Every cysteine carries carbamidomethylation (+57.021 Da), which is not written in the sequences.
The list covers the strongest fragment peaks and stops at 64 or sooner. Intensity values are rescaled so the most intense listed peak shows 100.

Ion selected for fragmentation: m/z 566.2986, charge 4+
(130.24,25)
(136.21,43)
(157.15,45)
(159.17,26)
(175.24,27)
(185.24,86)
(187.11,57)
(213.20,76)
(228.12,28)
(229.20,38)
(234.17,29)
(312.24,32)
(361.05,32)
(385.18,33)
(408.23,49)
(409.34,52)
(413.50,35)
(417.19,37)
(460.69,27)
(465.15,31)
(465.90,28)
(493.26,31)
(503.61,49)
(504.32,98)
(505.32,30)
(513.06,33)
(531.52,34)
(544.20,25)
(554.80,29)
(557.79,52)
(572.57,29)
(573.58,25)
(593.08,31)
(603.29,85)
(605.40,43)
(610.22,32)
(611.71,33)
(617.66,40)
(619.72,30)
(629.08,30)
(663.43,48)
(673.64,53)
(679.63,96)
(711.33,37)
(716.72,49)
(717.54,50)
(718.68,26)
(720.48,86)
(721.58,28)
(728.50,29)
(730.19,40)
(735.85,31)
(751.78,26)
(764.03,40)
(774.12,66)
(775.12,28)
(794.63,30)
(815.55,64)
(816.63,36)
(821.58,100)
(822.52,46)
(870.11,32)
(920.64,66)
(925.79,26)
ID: SVSRPSDKVPSDYQLVSEIR - good, 90%
Mass error: +0.1 ppm | Matched intensity: 22% | Cleavages seen: 7 of 19 | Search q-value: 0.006 | Precursor neutral mass: 2261.165 Da | Order not fixed by the main ion series: S1-V2, S3-P10, S11-Q14, E18-I19
Peaks accounted for: 504.32: y4+, 603.29: y5+, 774.12: b14++, 187.11: b2+, 157.15: y1-H2O+, 605.40: y10++, 136.21: imm Y, 417.19: y3+, 505.32: y4+ isotope, 619.72: b12-H2O++ or b12-NH3++, 175.24: y1+, 159.17: a2+

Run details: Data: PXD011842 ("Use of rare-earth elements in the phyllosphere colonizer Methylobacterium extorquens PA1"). Species: Methylorubrum extorquens PA1. Conditions of this sample: strain: PA1; material: bacterial cells. Proteolysis was carried out with trypsin. The instrument in this experiment was Orbitrap Fusion; ions were fragmented by HCD. The fragment scans are low resolution (about ±0.5 m/z).